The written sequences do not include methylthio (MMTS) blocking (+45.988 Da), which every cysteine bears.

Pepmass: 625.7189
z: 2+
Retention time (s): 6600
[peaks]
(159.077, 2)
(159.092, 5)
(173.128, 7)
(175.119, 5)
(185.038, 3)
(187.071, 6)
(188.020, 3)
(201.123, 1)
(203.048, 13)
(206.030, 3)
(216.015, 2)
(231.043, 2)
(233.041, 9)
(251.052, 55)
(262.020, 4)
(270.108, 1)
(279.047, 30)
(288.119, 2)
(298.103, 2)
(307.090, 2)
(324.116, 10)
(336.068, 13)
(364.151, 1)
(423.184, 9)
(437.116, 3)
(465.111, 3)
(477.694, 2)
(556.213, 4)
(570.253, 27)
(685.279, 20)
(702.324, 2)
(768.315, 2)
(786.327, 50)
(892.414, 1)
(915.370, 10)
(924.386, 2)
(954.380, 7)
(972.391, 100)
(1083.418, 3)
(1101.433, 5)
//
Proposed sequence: CEGETDFVCR
Assignment confidence: 99%
PTMs: only the fixed ones
Theoretical neutral mass: 1249.4236 Da
Precursor mass error: -0.3 ppm
Species: Mus musculus
Order not fixed by the main ion series: none
Interpreted peaks: 972.391 (y8), 251.052 (a2), 786.327 (y6), 279.047 (b2), 570.253 (y4), 685.279 (y5), 336.068 (b3), 324.116 (y2), 915.370 (y7), 423.184 (y3), 954.380 (y8-H2O), 187.071 (EG internal), 175.119 (y1), 1101.433 (y9), 1083.418 (y9-H2O), 437.116 (a4), 465.111 (b4), 477.694 (y8-H2O++), 288.119 (GET internal), 307.090 (y2-NH3), 159.077 (EG-CO internal), 768.315 (y6-H2O), 364.151 (TDF internal), 270.108 (GET-H2O internal)

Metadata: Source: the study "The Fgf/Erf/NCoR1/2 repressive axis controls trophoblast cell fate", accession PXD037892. The sample was prepared from Mus musculus. The sample: strain: TSGFP trophoblast stem cell line; material: trophoblast stem cells; genotype: Tbl1x-3xFlag overexpression; treatment: PD0325901; dose: 3 µM; extract: anti-FLAG co-immunoprecipitation of nuclear extract, on-bead digest; method: Orbitrap Fusion Lumos. The protein sample was treated with trypsin for digestion. Ions fragmented via HCD.